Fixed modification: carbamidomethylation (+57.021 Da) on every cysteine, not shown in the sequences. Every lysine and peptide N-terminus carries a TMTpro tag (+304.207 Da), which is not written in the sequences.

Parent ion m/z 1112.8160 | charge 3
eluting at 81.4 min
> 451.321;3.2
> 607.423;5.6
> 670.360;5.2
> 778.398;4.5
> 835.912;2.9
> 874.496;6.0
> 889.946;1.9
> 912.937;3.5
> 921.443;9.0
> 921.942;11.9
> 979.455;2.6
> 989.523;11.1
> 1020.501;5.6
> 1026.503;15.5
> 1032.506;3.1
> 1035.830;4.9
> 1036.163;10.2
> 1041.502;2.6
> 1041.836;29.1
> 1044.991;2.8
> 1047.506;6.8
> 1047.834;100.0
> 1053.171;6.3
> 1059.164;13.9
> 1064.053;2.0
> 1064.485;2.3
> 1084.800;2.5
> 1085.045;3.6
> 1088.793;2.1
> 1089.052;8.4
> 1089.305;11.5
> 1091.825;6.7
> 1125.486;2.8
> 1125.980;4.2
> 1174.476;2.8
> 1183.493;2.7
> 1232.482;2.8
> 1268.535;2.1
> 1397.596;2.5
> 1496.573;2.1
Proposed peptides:
- NILNDDGS[Phospho]S[Phospho]DGNDTDVHSM[Oxidation]FDRK [90%]
Mods: phosphorylation on S8, phosphorylation on S9 and oxidation on M19; Elemental formula: C118[13C]14H210N34[15N]4O56P2S; Monoisotopic mass: 3335.4300 Da; Mass error: -1.1 ppm; Explained intensity: 23%; Backbone bonds with an ion: 8 of 22; From protein: cAMP-dependent protein kinase regulatory subunit (PF3D7_1223100, Q7KQK0); Protein positions: 106-128; Species: Plasmodium falciparum
Peak identities: 451.321 y1, 607.423 y2, 670.360 y8²⁺, 778.398 y10²⁺, 835.912 y11²⁺, 874.496 b5, 912.937 y13-NH3²⁺, 921.443 y13²⁺, 921.942 y13²⁺ iso1, 989.523 b6, 1125.486 y17-H3PO4²⁺, 1125.980 y17-H3PO4²⁺ iso1, 1174.476 y17²⁺, 1397.596 b10-H3PO4

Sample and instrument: Sample source (organism): Plasmodium falciparum 3D7. Experimental condition: strain: 3D7; material: schizonts; treatment: compound 2 for 2 h then washout for 15 min; extract: phosphopeptides (SMOAC TiO2 and Fe-NTA), high pH reversed-phase fraction; tmt mix: PKG-GFP control, pkg T695A and pkg T695E lines (rapamycin treated), 3 biological x 2 technical replicates; fraction: 4. Protease for the digest: trypsin. MS2 spectra: CID, acquired on Orbitrap Eclipse.